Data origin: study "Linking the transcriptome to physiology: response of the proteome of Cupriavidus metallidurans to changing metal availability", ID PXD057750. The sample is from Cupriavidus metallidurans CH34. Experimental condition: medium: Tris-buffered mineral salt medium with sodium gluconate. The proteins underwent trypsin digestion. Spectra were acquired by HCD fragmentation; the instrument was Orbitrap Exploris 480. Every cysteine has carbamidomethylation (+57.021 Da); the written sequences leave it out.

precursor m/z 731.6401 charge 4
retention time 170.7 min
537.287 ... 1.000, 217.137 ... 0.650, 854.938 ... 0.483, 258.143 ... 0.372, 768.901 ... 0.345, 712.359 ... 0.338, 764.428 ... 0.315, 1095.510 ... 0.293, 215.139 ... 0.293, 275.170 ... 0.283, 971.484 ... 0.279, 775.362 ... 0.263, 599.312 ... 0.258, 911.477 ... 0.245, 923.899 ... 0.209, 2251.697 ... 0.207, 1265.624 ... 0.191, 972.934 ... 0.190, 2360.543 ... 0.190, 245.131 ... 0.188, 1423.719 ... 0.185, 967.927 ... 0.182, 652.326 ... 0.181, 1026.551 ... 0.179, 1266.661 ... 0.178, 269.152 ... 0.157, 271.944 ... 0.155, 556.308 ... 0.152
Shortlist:
1. MLSSQEVLTLITALGTGIGKEDYNLEK | 90%
Monoisotopic mass: 2922.5260 Da; Error: +1.8 ppm; Intensity explained: 48%; Neutral mass: 2922.531 Da; Stretches of unproven order: M1-L2, S3-V7, L8-L10, T12-A13, G15-T16, G17-K27
Marked peaks:
* 215.14 = int LT
* 217.14 = a2
* 245.13 = b2
* 258.14 = y2-H2O
* 712.36 = y13 2+
* 768.90 = y14 2+
* 775.36 = b7
* 854.94 = y16 2+
* 911.48 = y17 2+
* 971.48 = b9-H2O
* 1265.62 = y11
* 1423.72 = y13